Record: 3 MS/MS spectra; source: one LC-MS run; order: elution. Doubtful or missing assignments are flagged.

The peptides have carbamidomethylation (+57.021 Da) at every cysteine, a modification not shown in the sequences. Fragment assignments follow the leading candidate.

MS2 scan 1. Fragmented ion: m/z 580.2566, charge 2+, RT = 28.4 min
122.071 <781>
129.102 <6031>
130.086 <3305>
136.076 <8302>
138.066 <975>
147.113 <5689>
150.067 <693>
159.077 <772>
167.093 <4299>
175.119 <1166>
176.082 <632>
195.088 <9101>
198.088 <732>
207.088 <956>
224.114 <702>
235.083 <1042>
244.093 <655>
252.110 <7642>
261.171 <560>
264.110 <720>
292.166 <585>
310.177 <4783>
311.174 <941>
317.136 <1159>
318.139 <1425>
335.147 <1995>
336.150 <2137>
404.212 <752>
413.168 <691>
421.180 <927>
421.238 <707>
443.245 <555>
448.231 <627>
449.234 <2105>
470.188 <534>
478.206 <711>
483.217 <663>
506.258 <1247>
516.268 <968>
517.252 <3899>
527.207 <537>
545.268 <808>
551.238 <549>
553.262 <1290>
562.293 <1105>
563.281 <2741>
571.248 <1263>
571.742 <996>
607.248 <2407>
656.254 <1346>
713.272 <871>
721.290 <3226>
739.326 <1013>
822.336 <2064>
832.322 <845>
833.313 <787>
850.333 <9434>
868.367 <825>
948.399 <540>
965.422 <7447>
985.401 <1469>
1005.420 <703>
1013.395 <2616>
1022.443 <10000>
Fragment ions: none made
Top hit: no reliable match

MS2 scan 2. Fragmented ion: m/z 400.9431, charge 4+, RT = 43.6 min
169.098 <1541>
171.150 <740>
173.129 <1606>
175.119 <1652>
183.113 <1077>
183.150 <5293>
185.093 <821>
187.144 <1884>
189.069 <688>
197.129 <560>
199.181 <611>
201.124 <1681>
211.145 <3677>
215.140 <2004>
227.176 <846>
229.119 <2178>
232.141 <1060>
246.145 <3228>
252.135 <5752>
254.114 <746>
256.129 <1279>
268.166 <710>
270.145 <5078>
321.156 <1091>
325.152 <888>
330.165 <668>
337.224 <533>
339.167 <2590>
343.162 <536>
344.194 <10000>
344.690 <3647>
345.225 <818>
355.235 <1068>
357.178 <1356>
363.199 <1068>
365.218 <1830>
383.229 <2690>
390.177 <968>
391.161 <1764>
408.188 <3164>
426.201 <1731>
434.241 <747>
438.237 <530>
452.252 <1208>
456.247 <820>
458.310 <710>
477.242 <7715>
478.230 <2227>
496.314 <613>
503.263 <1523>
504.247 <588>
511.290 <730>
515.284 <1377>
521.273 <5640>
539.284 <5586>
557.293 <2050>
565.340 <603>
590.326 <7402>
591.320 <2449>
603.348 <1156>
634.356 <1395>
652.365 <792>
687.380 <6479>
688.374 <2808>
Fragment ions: none made
Top hit: unidentified

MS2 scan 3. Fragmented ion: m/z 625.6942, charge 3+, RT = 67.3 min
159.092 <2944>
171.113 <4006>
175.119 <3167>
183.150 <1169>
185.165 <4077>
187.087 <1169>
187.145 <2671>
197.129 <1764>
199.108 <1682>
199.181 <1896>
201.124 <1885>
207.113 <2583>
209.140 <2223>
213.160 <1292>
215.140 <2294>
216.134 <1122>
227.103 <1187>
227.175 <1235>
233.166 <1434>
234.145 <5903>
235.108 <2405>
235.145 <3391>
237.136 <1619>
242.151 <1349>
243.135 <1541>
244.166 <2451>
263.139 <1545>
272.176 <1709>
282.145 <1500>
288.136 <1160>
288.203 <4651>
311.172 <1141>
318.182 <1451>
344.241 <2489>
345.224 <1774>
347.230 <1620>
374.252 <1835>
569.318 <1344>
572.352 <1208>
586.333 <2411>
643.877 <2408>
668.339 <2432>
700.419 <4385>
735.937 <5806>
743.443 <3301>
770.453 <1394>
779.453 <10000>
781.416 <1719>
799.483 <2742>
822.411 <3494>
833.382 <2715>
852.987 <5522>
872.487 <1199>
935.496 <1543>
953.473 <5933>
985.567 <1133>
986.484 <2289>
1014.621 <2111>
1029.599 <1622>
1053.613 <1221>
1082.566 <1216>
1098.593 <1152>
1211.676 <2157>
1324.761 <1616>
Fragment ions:
m/z 234.15: y2 +SK
m/z 347.23: y3 +I
m/z 1029.60: y10
m/z 643.88: y12++ +TR
m/z 700.42: y13++ +I
m/z 735.94: y14++ +A
m/z 779.45: y15++ +S
m/z 852.99: y16++ +F
m/z 171.11: b2 +GL
m/z 318.18: b3 +F
m/z 216.13: y2-H2O
m/z 770.45: y15-H2O++
m/z 1098.59: b11-NH3
Top hit: GLFSAITRPTAVNSLISK
Posterior probability: 0.90
Other possibilities: -
Formula: C84H143N23O25
Calculated monoisotopic mass: 1874.0625 Da
Cleavages seen: 8 of 17
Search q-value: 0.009

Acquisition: The sample comes from Homo sapiens. Recorded for this sample: strain: HEK293; material: immunoprecipitated MAVS protein gel band; genotype: MAVS overexpression (plasmid transfection); time: 24 h after transfection; extract: MAVS immunoprecipitation, in-gel trypsin digest. Protein cleavage by trypsin. Instrument = Orbitrap Exploris 480; fragmentation = HCD.